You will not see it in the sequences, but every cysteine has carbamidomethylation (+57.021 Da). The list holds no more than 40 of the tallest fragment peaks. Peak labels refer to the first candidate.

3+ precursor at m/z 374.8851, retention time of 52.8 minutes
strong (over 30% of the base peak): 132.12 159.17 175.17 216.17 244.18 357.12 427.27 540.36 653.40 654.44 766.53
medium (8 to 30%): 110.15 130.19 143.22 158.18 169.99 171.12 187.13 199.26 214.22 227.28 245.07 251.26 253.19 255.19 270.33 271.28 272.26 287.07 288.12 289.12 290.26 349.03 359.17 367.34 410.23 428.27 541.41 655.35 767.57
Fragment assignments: imm. H at 110.15; a2+ at 143.22; y1-NH3+ at 158.18; imm. W at 159.17; b2+ at 171.12; y1+ at 175.17; y3++ at 214.22; b6++ at 349.03; b3+ at 357.12; y3-NH3+ at 410.23; y3+ at 427.27; y3+ M+1 at 428.27; y4+ at 540.36; y5+ at 653.40; y5+ M+1 at 654.44; y6+ at 766.53; y6+ M+1 at 767.57
Ranking:
- LGWILIHDR | 99%
Modified residues: none
Formula: C53H83N15O12
Share of listed intensity explained: 52%
Bonds covered: 6 of 8
Organism: Homo sapiens
Measured neutral mass: 1121.633 Da

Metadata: Taxonomy: Homo sapiens. The proteins underwent trypsin digestion. Acquired on Orbitrap Fusion with HCD. The fragment scans are low resolution (about ±0.5 m/z).